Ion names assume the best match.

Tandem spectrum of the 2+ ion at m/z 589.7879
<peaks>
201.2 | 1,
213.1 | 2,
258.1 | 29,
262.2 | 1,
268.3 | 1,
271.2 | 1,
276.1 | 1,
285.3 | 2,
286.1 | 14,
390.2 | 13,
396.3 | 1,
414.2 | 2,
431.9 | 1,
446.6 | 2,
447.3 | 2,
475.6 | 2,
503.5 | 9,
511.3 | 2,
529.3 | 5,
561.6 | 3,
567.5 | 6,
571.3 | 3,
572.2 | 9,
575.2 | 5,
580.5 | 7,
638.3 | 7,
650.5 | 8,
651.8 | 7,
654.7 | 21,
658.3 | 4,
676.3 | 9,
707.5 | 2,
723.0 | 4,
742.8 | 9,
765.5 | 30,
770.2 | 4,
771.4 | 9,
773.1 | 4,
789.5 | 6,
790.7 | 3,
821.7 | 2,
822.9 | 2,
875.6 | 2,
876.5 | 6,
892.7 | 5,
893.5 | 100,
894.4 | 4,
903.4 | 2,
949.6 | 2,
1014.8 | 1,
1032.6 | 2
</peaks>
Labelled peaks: y3 +NEK = 390.2, y4 +I = 503.5, y5 +F = 650.5, y6 +D = 765.5, y7 +Q = 893.5, y7 2+ = 447.3, b2 +[Carbamidomethyl]-DI = 286.1, b3 +Q = 414.2, b4 +D = 529.3, b5 +F = 676.3, b6 +I = 789.5, y7-NH3 = 876.5, b3-H2O = 396.3, b4-H2O = 511.3, b6-H2O = 771.4, a2 or y2-H2O = 258.1, y7 M+1 = 894.4
Best candidate: [Carbamidomethyl]-DIQDFINEK
Reliability: 0.65

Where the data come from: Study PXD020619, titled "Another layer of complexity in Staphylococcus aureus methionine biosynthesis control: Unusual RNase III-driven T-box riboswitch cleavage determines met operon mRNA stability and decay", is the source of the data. Sample source (organism): Staphylococcus aureus subsp. aureus str. Newman. Sample conditions: strain: Newman; material: cells; medium: chemically defined medium without methionine; treatment: methionine addition after methionine deprivation; dose: 10 mM methionine. Proteolysis was carried out with trypsin. Fragment tolerance: 0.5 m/z.